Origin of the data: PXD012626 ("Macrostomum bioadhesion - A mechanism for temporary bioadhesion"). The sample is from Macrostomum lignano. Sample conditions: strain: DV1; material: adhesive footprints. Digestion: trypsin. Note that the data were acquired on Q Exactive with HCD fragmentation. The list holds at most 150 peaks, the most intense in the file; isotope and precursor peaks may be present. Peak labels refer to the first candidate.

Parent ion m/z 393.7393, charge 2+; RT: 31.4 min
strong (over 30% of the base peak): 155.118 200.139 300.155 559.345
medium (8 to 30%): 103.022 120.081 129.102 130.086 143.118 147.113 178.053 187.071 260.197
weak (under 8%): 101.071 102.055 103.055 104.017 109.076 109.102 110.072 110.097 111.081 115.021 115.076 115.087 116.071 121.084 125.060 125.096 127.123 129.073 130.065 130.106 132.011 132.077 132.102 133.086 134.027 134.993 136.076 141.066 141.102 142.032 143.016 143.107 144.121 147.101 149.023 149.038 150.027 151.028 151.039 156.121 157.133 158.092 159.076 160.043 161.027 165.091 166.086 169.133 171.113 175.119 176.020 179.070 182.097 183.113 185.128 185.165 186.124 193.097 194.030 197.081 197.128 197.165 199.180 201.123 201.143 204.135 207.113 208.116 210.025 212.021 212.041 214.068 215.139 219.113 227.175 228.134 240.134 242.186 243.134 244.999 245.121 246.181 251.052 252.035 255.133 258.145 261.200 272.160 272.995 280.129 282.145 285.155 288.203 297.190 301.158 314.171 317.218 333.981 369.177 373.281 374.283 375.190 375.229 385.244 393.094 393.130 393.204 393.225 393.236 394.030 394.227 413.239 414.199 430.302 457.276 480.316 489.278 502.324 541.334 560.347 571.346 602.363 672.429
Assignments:
147.113 y1
260.197 y2
373.281 y3
502.324 y4
559.345 y5
672.429 y6
228.134 b2
285.155 b3
414.199 b4
129.102 y1-H2O
130.086 y1-NH3
242.186 y2-H2O
541.334 y5-H2O
200.139 a2
143.118 internal IG-CO
159.076 internal GE-CO
171.113 internal IG
187.071 internal GE
199.180 internal LI-CO
215.139 internal EL-CO
227.175 internal LI
243.134 internal EL
282.145 internal IGE-H2O
300.155 internal IGE
413.239 internal IGEL
102.055 E immonium
130.106 y1-H2O+i
144.121 internal IG-CO+i
201.143 a2+i
261.200 y2+i
301.158 internal IGE+i
374.283 y3+i
560.347 y5+i
Match: [Carbamidomethyl]-GIGELIK
Assignment confidence: leaning, 70%
Other candidates: VQGEIIK - doubtful, 15%
More than one sequence is compatible with the scan.